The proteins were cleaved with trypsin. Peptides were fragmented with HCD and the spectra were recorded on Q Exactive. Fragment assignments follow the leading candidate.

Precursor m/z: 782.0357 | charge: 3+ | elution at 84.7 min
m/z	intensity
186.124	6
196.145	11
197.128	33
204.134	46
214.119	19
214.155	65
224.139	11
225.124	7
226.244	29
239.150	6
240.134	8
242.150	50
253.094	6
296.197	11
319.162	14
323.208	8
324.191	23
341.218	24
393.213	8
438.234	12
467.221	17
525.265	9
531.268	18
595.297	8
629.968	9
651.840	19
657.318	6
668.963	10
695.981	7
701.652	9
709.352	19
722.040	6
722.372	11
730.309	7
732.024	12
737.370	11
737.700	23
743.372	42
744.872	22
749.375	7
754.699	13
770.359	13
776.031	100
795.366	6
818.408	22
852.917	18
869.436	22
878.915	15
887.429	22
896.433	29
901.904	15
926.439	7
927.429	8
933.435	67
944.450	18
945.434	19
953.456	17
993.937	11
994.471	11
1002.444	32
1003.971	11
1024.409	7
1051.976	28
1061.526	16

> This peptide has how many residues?
The peptide is 20 residues long.

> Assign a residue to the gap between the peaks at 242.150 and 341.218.
Gap 99.068: valine (V), residue mass 99.068.

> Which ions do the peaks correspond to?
{"y2 +GK": 204.13, "y3 +D": 319.16, "y8": 933.44, "y8++": 467.22, "y9 +K": 1061.53, "y9++": 531.27, "y10++ +Q": 595.30, "y11++ +L": 651.84, "y12++ +D": 709.35, "y13++ +A": 744.87, "y14++ +F": 818.41, "y15++ +S[+79.9663]": 901.90, "y17++ +NS": 1002.44, "y18++ +V": 1051.98, "y18+++": 701.65, "b2 +QL": 242.15, "b3 +V": 341.22, "y2-H2O": 186.12, "y8-CH4SO": 869.44, "y15-H3PO4++": 852.92, "y16-H3PO4++": 896.43, "y17-H3PO4++": 953.46, "y17-NH3++": 993.94, "b2-H2O": 224.14, "b2-NH3": 225.12, "b3-H2O": 323.21, "b3-NH3": 324.19, "b4-NH3": 438.23, "b5-NH3": 525.27, "b9-H3PO4": 944.45, "b9-H2O": 1024.41, "a2": 214.16, "parent-H3PO4+++": 749.38, "parent-H2O+++": 776.03, "internal VN": 214.12, "internal PQM[+15.9949]ELD": 730.31}

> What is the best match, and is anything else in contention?
QLVNSS[+79.9663]FADLQKPQM[+15.9949]ELDGK - 0.99